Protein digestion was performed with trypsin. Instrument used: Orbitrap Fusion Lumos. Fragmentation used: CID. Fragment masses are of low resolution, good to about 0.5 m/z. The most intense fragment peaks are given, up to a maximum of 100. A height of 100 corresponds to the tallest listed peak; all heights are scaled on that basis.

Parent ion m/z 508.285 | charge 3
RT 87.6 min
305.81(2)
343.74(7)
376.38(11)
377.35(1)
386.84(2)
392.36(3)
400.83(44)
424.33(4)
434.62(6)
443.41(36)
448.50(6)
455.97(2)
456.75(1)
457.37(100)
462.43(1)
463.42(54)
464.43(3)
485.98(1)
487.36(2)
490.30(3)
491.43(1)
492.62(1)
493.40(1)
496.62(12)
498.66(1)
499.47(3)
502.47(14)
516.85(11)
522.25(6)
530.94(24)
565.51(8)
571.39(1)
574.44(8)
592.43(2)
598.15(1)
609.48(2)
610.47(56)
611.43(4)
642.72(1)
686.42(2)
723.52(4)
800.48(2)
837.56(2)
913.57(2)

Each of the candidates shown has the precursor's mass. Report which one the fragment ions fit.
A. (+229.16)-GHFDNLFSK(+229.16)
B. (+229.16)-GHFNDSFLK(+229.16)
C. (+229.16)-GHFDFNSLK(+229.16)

(+229.16)-GHFDNLFSK(+229.16), labeled A. Matched b and y ions by option: 16 for A, 7 for B and 7 for C.

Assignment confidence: 0.99
Assignments: 457.37 is b6++ | 610.47 is y3+ | 463.42 is y2+ | 400.83 is b5++ | 530.94 is b7++ | 502.47 is precursor-H2O+++ | 376.38 is y1+ | 574.44 is b8++ | 343.74 is b4++ | 723.52 is y4+ | 611.43 is y3+ isotope | 424.33 is b2+ | 464.43 is y2+ isotope | 686.42 is b4+ | 800.48 is b5+ | 913.57 is b6+ | 305.81 is y3++ | 837.56 is y5+ | 592.43 is y3-H2O+ | 377.35 is y1+ isotope | 571.39 is b3+